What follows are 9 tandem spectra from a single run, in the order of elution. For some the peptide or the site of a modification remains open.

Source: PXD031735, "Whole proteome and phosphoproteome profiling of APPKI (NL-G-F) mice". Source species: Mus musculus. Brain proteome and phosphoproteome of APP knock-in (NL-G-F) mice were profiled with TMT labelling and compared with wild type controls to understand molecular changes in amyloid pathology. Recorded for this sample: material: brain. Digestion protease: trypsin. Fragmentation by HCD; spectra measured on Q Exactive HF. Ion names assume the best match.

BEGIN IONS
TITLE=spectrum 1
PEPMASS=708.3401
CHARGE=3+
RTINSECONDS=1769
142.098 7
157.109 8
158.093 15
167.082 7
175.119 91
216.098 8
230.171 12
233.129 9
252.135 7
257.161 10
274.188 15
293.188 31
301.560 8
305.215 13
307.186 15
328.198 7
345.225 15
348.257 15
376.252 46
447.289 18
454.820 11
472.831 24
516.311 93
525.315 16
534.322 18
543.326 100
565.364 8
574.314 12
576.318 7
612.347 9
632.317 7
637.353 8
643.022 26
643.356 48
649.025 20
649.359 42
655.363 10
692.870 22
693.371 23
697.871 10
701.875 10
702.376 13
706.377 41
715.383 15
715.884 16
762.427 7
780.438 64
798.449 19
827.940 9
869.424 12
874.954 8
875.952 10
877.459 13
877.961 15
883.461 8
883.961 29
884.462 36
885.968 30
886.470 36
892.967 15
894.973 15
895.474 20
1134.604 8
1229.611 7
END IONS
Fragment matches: y1 +R (175.119), y2 +V (274.188), y3 +A (345.225), y5 +PT (543.326), b1 +[+304.2071]-A (376.252), b2 +A (447.289), y1-H2O (157.109), y1-NH3 (158.093), y2-NH3 (257.161), y3-NH3 (328.198), y5-H2O (525.315), y6-H3PO4 (612.347), y8-H3PO4 (780.438), y11-H3PO4++ (576.318), y13-H3PO4++ (706.377), b3-H3PO4 (516.311), b8-H3PO4++ (574.314), a1 (348.257), internal SQ (216.098), internal PYSQR (632.317), cleaved tag (305.215)
Candidate: [+304.2071]-AAS[+79.9663]PYSQRPAS[+79.9663]PTAVR [good]
Error: +2.4 ppm
Bond coverage: 6 of 15
Source protein: Plakophilin-4 (Pkp4, Q68FH0)
Measured neutral mass: 2121.998 Da

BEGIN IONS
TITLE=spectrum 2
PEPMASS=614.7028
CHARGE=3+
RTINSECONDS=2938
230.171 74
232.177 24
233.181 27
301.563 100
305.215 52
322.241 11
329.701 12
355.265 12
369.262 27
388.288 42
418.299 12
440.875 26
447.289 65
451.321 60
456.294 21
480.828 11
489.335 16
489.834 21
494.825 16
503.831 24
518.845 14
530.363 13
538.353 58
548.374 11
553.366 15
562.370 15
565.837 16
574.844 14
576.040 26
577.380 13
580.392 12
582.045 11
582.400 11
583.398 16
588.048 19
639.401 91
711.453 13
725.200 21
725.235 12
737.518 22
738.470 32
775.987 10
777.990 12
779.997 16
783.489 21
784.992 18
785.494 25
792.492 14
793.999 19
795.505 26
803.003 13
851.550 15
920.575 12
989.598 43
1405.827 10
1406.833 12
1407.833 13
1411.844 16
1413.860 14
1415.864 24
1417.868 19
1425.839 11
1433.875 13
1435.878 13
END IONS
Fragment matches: y1 +K[+304.2071] (451.321), y2 +S (538.353), y3 +T (639.401), y4 +V (738.470), y5 +L (851.550), b1 +[+304.2071]-K[+304.2071] (737.518), b1++ (369.262), y6-H3PO4 (920.575), b3-H3PO4++ (447.289), b4-H3PO4++ (503.831), b5-H3PO4++ (553.366), p-H3PO4+++ (582.045), cleaved tag (305.215)
Candidate: [+304.2071]-K[+304.2071]SS[+79.9663]LVTSK[+304.2071] [good]
Error: +1.1 ppm
Bond coverage: 6 of 7
Source protein: Alpha-endosulfine (Ensa, P60840)
Measured neutral mass: 1841.087 Da

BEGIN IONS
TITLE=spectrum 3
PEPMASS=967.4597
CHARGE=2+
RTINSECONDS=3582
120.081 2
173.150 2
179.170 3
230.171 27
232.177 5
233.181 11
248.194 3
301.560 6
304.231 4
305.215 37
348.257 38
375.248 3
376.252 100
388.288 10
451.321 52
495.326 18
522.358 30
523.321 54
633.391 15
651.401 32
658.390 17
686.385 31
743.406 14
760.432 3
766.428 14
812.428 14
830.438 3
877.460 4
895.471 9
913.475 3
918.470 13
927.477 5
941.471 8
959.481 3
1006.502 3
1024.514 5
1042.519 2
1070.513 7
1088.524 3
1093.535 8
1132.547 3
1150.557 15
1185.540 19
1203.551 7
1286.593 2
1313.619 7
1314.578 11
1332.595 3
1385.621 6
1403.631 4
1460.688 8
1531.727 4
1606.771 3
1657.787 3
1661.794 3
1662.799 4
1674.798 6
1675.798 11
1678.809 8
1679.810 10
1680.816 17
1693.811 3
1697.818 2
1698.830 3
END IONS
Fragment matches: y1 +K[+304.2071] (451.321), y2 +A (522.358), y3 +E (651.401), y4 +D (766.428), y5 +E (895.471), y6 +E (1024.514), b1 +[+304.2071]-A (376.252), b2 +F (523.321), b3 +Y (686.385), b4 +G (743.406), y3-H2O (633.391), y5-H2O (877.460), y6-H2O (1006.502), y7-H3PO4 (1093.535), y8-H3PO4 (1150.557), y9-H3PO4 (1313.619), y10-H3PO4 (1460.688), b5-H3PO4 (812.428), b6-H3PO4 (941.471), b7-H3PO4 (1070.513), b8-H3PO4 (1185.540), b9-H3PO4 (1314.578), b10-H3PO4 (1385.621), a1 (348.257), a2 (495.326), a3 (658.390), p-H3PO4++ (918.470), Imm-F (120.081), cleaved tag (305.215)
Candidate: [+304.2071]-AFYGS[+79.9663]EEDEAK[+304.2071] [firm]
Error: +2.3 ppm
Bond coverage: 10 of 10
Source protein: AP-3 complex subunit beta-2 (Ap3b2, Q9JME5)
Measured neutral mass: 1932.905 Da

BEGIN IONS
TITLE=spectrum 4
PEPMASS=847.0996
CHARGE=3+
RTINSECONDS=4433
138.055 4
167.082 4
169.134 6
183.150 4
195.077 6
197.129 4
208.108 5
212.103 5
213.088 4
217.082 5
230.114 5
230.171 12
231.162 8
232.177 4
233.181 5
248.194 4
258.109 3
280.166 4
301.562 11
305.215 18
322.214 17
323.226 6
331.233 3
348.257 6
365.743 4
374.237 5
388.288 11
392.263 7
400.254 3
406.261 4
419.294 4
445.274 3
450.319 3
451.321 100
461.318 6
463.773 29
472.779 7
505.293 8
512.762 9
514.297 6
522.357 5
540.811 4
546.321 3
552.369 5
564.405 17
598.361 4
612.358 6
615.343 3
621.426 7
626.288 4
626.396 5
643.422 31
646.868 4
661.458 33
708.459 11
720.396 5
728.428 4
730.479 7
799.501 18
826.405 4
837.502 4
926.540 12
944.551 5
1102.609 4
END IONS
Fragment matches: y1 +K[+304.2071] (451.321), y2 +L (564.405), y3 +P (661.458), y3++ (331.233), b1 +[+304.2071]-R (461.318), b1++ (231.162), b6++ (512.762), y4-H3PO4 (730.479), y4-H3PO4++ (365.743), b3-H3PO4 (643.422), b3-H3PO4++ (322.214), b5-H3PO4++ (406.261), b6-H3PO4 (926.540), b6-H3PO4++ (463.773), b7-H3PO4++ (514.297), b9-H3PO4++ (612.358), b11-H3PO4++ (720.396), internal PV-CO (169.134), internal PV (197.129), internal DT (217.082), cleaved tag (305.215)
Candidate: [+304.2071]-RIS[+79.9663]PADTPVSESSS[+79.9663]PLK[+304.2071] [good]
Error: +5.5 ppm
Bond coverage: 5 of 16
Source protein: T-box brain protein 1 (Tbr1, Q64336)
Measured neutral mass: 2538.277 Da

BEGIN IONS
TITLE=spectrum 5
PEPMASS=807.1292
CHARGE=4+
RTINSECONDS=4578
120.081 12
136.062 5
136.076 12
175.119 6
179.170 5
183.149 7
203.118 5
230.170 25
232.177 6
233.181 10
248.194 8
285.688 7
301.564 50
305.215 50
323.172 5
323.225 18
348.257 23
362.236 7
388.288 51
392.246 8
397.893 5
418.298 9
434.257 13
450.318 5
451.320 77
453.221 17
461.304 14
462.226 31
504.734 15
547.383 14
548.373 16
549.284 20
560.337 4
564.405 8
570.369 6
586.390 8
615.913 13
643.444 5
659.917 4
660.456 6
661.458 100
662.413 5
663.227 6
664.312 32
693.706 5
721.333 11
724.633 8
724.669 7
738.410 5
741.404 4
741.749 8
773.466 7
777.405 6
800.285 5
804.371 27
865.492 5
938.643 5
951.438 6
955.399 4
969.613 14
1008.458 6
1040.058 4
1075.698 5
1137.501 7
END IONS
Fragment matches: y1 +K[+304.2071] (451.320), y2 +L (564.405), y3 +P (661.458), y4++ +K[+304.2071] (547.383), y5++ +H (615.913), y8++ +AED (773.466), b1 +[+304.2071]-E (434.257), b2 +D (549.284), b3 +D (664.312), b4 +G (721.333), y3-H2O (643.444), y10-H3PO4++ (865.492), y13-H3PO4++ (1040.058), b5-H3PO4 (804.371), b6-H3PO4 (951.438), b7-H3PO4 (1008.458), b8-H3PO4 (1137.501), internal HK[+304.2071] (570.369), Imm-F (120.081), Imm-Y (136.076), cleaved tag (305.215)
Candidate: [+304.2071]-EDDGT[+79.9663]FGEYS[+79.9663]DAEDHK[+304.2071]PLK[+304.2071] [good]
Error: +3.2 ppm
Bond coverage: 10 of 18
Source protein: Neuronal cell adhesion molecule (Nrcam, Q810U4)
Measured neutral mass: 3224.488 Da

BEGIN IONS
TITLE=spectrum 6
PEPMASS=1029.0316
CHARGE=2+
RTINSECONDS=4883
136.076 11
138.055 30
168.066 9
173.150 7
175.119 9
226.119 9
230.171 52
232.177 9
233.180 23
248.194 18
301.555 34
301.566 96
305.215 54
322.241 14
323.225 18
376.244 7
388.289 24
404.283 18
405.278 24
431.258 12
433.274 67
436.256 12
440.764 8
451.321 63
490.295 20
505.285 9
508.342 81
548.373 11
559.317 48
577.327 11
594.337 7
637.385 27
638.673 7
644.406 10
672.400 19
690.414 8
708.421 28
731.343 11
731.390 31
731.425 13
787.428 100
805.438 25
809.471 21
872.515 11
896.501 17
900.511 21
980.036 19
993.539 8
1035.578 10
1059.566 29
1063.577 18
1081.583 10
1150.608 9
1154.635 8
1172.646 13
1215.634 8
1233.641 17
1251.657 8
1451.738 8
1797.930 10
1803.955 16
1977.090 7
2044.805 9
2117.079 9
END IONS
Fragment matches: y1 +K[+304.2071] (451.321), y2 +G (508.342), y3 +E (637.385), y4 +A (708.421), y5 +T (809.471), y6 +S (896.501), y7 +Y (1059.566), y8 +I (1172.646), b1 +[+304.2071]-Q (433.274), b2 +G (490.295), y4-H2O (690.414), y8-H2O (1154.635), b3-H3PO4 (559.317), b4-H3PO4 (672.400), b5-H3PO4 (787.428), b6-H3PO4 (900.511), b7-H3PO4 (1063.577), b8-H3PO4 (1150.608), b9-H3PO4 (1251.657), b11-H3PO4 (1451.738), a1 (405.278), p-H3PO4++ (980.036), Imm-Y (136.076), cleaved tag (305.215)
Candidate: [+304.2071]-QGS[+79.9663]LDIYSTAEGK[+304.2071] [firm]
Error: +5.4 ppm
Bond coverage: 10 of 12
Source protein: SHC-transforming protein 3 (Shc3, Q61120)
Measured neutral mass: 2056.049 Da

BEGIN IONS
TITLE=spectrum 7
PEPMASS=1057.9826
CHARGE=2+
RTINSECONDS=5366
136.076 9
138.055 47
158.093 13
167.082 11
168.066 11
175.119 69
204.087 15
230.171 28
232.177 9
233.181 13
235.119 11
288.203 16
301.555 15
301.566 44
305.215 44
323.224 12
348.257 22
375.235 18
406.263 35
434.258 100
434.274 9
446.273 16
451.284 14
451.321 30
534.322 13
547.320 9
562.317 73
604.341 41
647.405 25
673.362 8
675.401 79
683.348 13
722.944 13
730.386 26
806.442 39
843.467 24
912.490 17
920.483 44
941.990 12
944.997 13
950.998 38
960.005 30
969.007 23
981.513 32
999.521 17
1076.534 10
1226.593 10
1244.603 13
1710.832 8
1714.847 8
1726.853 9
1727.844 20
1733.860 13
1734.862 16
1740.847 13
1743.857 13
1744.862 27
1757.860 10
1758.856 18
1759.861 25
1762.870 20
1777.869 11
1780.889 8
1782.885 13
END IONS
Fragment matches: y1 +R (175.119), y2 +L (288.203), y3 +S (375.235), y4 +A (446.273), y5 +T (547.320), y6 +G (604.341), b1 +[+304.2071]-E (434.258), b2 +Q (562.317), b3 +L (675.401), b4 +M (806.442), b5 +N (920.483), y1-NH3 (158.093), y7-H3PO4 (673.362), y8-H3PO4 (730.386), y9-H3PO4 (843.467), b7-H3PO4 (1076.534), a1 (406.263), a2 (534.322), a3 (647.405), cleaved tag (305.215)
Candidate: [+304.2071]-EQLMNSS[+79.9663]LGS[+79.9663]GTASLR [fair]; alternatively [+304.2071]-EQLMNS[+79.9663]SLGS[+79.9663]GTASLR [speculative]
Positional isomers that this scan does not fully resolve.
Source protein: Disks large homolog 4 (Dlg4, Q62108)
Measured neutral mass: 2113.951 Da

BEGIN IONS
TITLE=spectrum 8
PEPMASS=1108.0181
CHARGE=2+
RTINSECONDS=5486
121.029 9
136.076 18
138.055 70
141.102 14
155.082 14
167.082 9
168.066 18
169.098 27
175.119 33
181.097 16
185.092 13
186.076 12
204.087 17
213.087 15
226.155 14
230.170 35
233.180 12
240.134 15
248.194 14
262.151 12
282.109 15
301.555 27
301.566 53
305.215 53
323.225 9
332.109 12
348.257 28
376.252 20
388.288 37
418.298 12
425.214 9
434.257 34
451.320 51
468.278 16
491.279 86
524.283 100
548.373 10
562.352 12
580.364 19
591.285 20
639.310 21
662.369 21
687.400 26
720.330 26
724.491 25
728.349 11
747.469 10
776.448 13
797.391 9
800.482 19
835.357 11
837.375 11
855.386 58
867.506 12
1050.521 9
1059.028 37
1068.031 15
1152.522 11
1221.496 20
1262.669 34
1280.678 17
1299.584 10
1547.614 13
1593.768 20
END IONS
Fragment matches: y1 +R (175.119), y2 +S (262.151), y3 +Y (425.214), y4 +V (524.283), y5 +D (639.310), y7 +SE (855.386), b1 +[+304.2071]-E (434.257), b3 +LD (662.369), y7-H2O (837.375), y10-H3PO4 (1152.522), y11-H3PO4 (1299.584), y12-H3PO4++ (728.349), b8-H3PO4 (1262.669), b11-H3PO4 (1593.768), b11-H3PO4++ (797.391), p-H3PO4++ (1059.028), internal DSE (332.109), Imm-Y (136.076), cleaved tag (305.215)
Candidate: [+304.2071]-ELDRFS[+79.9663]LDSEDVYSR [fair]; alternatively [+304.2071]-ELDRFSLDS[+79.9663]EDVYSR [speculative]
Positional isomers that this scan does not fully resolve.
Source protein: SH3 and multiple ankyrin repeat domains protein 2 (Shank2, Q80Z38)
Measured neutral mass: 2214.022 Da

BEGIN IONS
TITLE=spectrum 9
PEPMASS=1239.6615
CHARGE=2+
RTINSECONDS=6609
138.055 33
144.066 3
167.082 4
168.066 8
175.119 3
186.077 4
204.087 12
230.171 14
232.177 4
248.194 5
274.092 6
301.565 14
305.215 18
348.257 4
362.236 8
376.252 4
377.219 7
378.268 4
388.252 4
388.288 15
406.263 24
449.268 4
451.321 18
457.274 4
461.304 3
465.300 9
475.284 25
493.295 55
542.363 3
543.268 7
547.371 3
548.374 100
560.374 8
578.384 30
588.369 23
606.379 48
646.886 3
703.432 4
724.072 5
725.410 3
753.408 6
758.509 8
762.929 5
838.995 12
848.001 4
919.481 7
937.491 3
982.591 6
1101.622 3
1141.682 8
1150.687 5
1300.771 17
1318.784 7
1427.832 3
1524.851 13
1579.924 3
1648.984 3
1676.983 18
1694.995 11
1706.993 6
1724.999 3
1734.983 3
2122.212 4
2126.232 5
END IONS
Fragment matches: y1 +K[+304.2071] (451.321), y2 +P (548.374), y4 +PI (758.509), b1 +[+304.2071]-T (406.263), b2 +S (493.295), b3 +L (606.379), b4 +P (703.432), y9-H3PO4 (1300.771), b2-H2O (475.284), b3-H2O (588.369), b7-H3PO4 (982.591), b10-H3PO4++ (646.886), a1 (378.268), a2 (465.300), a3 (578.384), cleaved tag (305.215)
Candidate: [+304.2071]-TSLPPIS[+79.9663]PGRYS[+79.9663]PIPK[+304.2071] [firm]
Error: +4.1 ppm
Bond coverage: 7 of 15
Source protein: Disks large homolog 2 (Dlg2, Q91XM9)
Measured neutral mass: 2477.308 Da